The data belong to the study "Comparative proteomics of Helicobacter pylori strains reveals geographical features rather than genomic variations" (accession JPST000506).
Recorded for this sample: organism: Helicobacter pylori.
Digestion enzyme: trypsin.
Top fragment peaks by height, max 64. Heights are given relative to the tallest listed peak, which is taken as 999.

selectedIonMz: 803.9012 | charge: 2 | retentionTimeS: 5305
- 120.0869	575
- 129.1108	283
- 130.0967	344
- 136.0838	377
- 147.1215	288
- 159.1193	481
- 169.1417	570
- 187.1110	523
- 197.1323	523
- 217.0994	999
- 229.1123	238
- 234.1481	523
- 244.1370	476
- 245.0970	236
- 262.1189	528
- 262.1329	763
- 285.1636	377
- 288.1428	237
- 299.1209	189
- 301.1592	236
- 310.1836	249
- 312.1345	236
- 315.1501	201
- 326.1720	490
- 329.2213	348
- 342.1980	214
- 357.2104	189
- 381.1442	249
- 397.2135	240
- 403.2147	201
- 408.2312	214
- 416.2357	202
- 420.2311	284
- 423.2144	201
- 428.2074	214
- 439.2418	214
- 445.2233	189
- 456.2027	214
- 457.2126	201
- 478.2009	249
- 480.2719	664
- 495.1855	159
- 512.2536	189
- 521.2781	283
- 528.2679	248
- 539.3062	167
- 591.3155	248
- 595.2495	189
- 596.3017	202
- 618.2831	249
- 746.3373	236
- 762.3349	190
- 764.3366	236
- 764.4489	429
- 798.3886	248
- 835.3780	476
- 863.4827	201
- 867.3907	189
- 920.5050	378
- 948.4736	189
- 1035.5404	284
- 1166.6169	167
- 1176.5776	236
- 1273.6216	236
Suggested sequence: FNAPVEIAQDTWSK via the M+1 peak
Probability: 0.85
Other contenders: none in contention
Modified residues: none
Chemical formula: C73H108N18O23
Theoretical neutral mass: 1604.7835 Da
Share of listed intensity explained: 25%
Backbone bonds with an ion: 9 of 13
Observed mass: 1605.788 Da (M+1 peak)
Residues whose order the peaks leave open: F1-N2, V5-E6, Q9-D10, S13-K14
Annotation: b2 at 262.1189; y2 at 234.1481; PVE internal at 326.1720; y7 at 835.3780; y3 at 420.2311; y4 at 521.2781; y5-H2O at 618.2831; b2-NH3 at 245.0970; y6-H2O at 746.3373; y6 at 764.3366; y10 at 1176.5776; y11 at 1273.6216; VEI internal at 342.1980; IAQD internal at 428.2074; b3-H2O at 315.1501; b5-NH3 at 512.2536; y8 at 948.4736